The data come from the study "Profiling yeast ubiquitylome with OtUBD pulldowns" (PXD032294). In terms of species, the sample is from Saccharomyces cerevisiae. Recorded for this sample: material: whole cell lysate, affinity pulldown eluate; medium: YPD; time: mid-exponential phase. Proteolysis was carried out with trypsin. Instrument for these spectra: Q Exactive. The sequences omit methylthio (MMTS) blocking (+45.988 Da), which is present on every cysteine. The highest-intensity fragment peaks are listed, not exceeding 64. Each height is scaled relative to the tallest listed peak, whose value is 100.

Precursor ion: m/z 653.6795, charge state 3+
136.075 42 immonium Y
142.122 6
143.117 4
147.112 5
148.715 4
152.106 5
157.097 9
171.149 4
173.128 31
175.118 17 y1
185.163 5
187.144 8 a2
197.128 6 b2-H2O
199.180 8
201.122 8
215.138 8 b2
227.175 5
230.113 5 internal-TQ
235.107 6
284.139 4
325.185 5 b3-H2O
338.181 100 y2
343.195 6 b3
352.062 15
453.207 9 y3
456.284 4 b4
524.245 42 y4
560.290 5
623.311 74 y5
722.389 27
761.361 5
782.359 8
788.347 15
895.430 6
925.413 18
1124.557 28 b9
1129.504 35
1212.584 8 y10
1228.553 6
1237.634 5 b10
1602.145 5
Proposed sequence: LTQLYKDFDLVVADYR (0.99)
Modified residues: none
Theoretical neutral mass: 1958.0149 Da
Cleavages seen: 11 of 15
Protein match: Ribosome biogenesis protein UTP30 (UTP30, P36144)
Species: Saccharomyces cerevisiae
Precursor neutral mass: 1958.017 Da